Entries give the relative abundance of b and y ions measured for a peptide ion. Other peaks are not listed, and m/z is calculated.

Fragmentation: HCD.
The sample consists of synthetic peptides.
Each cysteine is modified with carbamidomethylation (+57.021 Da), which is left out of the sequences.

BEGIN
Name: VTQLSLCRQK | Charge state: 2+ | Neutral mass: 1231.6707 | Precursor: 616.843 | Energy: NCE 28
147.1128/6% (y1)
201.1234/19% (b2)
275.1714/3% (y2)
329.1819/31% (b3)
396.2133/3% (y6++)
431.2725/10% (y3)
442.2660/13% (b4)
452.7553/9% (y7++)
516.7845/75% (y8++)
529.2980/4% (b5)
543.7899/3% (b9++)
567.3084/100% (y9++)
591.3032/28% (y4)
642.3821/2% (b6)
704.3872/27% (y5)
791.4193/96% (y6)
904.5033/58% (y7)
958.5139/7% (b8)
1032.5619/29% (y8)
1086.5724/6% (b9)
1133.6095/4% (y9)
END

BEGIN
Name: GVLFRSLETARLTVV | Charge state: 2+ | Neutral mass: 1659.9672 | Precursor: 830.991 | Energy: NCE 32
157.0972/14% (b2)
217.1547/31% (y2)
270.1812/60% (b3)
573.3508/54% (b5)
587.3875/23% (y5)
615.8513/91% (b11++)
658.4246/39% (y6)
660.3828/24% (b6)
696.4039/27% (y12++)
722.9172/47% (b13++)
759.4723/77% (y7)
772.4514/100% (b14++)
773.4669/18% (b7)
888.5149/47% (y8)
902.5094/94% (b8)
1001.5990/31% (y9)
1074.5942/20% (b10)
1088.6310/91% (y10)
END

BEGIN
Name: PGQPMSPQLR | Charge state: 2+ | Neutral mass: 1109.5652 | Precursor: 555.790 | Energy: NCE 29
155.0815/5% (b2)
175.1190/4% (y1)
283.1401/47% (b3)
288.2030/1% (y2)
380.1928/1% (b4)
414.7234/8% (y7++)
478.7527/1% (y8++)
511.2333/1% (b5)
513.3143/11% (y4)
598.2654/1% (b6)
600.3464/9% (y5)
731.3868/7% (y6)
828.4396/100% (y7)
956.4982/2% (y8)
1013.5197/11% (y9)
END

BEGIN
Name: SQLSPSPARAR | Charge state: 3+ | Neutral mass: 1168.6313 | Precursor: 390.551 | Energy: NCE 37
175.1190/28% (y1)
201.6322/1% (y3++)
216.0979/62% (b2)
237.1508/1% (y4++)
246.1561/8% (y2)
285.6772/41% (y5++)
329.1932/26% (y6++)
377.7196/100% (y7++)
402.2572/2% (y3)
421.2356/92% (y8++)
473.2943/4% (y4)
477.7776/30% (y9++)
570.3470/30% (y5)
657.3791/18% (y6)
754.4318/14% (y7)
841.4639/3% (y8)
END

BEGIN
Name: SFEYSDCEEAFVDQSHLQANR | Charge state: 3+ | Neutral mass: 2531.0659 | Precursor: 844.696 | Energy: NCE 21
175.1190/1% (y1)
235.1077/51% (b2)
289.1619/1% (y2)
360.1990/2% (y3)
364.1503/50% (b3)
413.2199/1% (y7++)
477.2492/2% (y8++)
488.2576/2% (y4)
527.2136/15% (b4)
534.7627/9% (y9++)
584.2969/5% (y10++)
601.3416/2% (y5)
614.2457/6% (b5)
657.8311/11% (y11++)
693.3497/13% (y12++)
729.2726/4% (b6)
757.8710/17% (y13++)
822.3923/17% (y14++)
825.4326/1% (y7)
889.3033/2% (b7)
902.4076/21% (y15++)
953.4911/3% (y8)
959.9210/39% (y16++)
1003.4371/100% (y17++)
1018.3458/1% (b8)
1068.5181/4% (y9)
1084.9688/80% (y18++)
1147.3884/1% (b9)
1149.4900/48% (y19++)
1167.5865/2% (y10)
1314.6549/3% (y11)
1385.6920/1% (y12)
1643.7772/1% (y14)
END

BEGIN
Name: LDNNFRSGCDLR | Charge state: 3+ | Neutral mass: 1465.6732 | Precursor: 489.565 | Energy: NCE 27
175.1190/1% (y1)
229.1183/8% (b2)
288.2030/26% (y2)
343.1612/1% (b3)
403.2299/2% (y3)
432.2112/3% (y7++)
457.2041/1% (b4)
505.7455/8% (y8++)
562.7669/9% (y9++)
563.2606/4% (y4)
590.2460/1% (b10++)
619.7884/58% (y10++)
620.2820/30% (y5)
677.3019/100% (y11++)
707.3141/2% (y6)
END